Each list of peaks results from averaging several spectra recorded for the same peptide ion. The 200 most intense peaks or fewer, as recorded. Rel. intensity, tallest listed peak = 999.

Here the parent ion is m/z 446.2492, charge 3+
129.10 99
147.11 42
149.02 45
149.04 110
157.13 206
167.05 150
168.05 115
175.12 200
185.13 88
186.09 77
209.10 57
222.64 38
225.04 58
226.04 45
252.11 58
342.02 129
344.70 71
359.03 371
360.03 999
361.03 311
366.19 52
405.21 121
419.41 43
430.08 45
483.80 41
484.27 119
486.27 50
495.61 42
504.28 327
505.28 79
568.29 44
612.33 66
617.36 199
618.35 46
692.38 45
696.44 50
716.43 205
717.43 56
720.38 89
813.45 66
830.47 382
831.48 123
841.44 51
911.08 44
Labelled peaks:
- a2+, 157.13
- y1+, 175.12
- b2+, 185.13
- internal AN, 186.09
- internal AH, 209.10
- internal HN, 252.11
- y3+, 405.21
- y8++, 484.27
- y4-H2O+, 486.27
- y4+, 504.28
- y4+ iso1, 505.28
- y10-NH3++, 568.29
- y11++, 612.33
- y5+, 617.36
- y5+ iso1, 618.35
- a7+, 692.38
- y6+, 716.43
- y6+ iso1, 717.43
- b7+, 720.38
- y7-NH3+, 813.45
- y7+, 830.47
- y7+ iso1, 831.48
ID: LANAHNVIVTER, 99%
Molecular formula: C57H97N19O18
Calculated monoisotopic mass: 1335.7259 Da
Backbone bonds with an ion: 9 of 11
Protein: Desmoglein-1 (DSG1, Q02413)
Residues the ladder does not order: N3-A4, T10-E11

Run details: Material from Homo sapiens was analysed. Fragmentation was carried out by HCD.